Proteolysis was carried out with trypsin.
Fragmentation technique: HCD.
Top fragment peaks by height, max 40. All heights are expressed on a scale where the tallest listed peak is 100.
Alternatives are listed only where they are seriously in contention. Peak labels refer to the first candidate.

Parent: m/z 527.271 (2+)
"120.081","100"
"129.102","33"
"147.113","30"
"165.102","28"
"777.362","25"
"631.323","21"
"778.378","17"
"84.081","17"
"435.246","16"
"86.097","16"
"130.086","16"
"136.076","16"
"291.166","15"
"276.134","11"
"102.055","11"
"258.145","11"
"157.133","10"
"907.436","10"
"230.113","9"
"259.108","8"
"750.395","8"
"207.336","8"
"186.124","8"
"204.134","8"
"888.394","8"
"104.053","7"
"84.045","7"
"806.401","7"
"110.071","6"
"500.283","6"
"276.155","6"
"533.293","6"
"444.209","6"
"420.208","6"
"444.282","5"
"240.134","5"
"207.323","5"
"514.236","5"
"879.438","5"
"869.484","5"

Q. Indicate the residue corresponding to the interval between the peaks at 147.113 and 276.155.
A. Here the gap is 129.042, a match for glutamate (E) with its residue mass of 129.043.

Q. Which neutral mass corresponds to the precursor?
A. Neutral mass: 1052.527 Da; formula: (m/z − 1.00728) × 2.

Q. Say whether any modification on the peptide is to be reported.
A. Nope.

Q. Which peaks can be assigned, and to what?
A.
mz,ion
84.045,imm(E-H2O)
84.081,imm(K-NH3)
86.097,imm(L/I)
102.055,imm(E)
104.053,imm(M)
120.081,imm(F)
129.102,y1-H2O
130.086,y1-NH3
147.113,y1
258.145,y2-H2O
276.155,y2
500.283,b4
631.323,b5
879.438,a7
907.436,b7

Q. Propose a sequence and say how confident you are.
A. RETLMFEK (very strong, 98%)

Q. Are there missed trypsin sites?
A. It contains 1, located after R1.

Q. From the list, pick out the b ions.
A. b4, b5 and b7.